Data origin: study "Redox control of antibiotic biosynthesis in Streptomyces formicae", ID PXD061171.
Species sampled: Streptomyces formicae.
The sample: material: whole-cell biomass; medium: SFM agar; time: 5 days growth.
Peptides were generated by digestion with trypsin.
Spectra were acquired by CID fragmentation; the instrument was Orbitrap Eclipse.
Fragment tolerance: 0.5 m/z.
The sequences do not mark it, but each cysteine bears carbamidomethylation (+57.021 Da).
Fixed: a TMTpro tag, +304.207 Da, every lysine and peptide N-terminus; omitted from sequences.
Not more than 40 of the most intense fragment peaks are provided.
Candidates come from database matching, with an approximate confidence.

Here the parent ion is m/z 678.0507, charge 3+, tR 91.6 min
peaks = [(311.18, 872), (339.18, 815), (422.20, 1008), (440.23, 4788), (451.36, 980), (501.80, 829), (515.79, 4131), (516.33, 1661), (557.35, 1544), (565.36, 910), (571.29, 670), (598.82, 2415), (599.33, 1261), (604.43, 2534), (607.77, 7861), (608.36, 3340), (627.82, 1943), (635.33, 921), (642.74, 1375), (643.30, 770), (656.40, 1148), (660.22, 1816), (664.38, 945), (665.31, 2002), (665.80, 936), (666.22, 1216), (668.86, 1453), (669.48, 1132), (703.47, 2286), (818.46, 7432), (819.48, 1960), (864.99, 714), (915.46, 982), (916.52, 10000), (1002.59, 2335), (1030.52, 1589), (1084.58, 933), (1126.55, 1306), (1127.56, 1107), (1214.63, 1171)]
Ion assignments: 635.33 is y5, 819.48 is y7 +AL, 1030.52 is y9 +PN, 515.79 is y9²⁺, 1214.63 is y11 +PS, 665.31 is y12²⁺ +D, 604.43 is b3 +VTV, 703.47 is b4 +V, 818.46 is b5 +D, 915.46 is b6 +P, 1002.59 is b7 +S, 501.80 is b7²⁺, 642.74 is b10²⁺ +PNA, 864.99 is b14²⁺, 916.52 is y8-NH3, 656.40 is y12-H2O²⁺, 607.77 is y11²⁺ or b9²⁺
Candidates:
#1 VTVVDPSPNALFALER [0.90]
Modified residues: only the fixed ones
Chemical formula: C86[13C]7H151N21[15N]2O27
Monoisotopic mass: 2031.1325 Da
Precursor mass error: -1.1 ppm
Intensity explained: 59%
Cleavages seen: 9 of 15
Observed mass: 2031.130 Da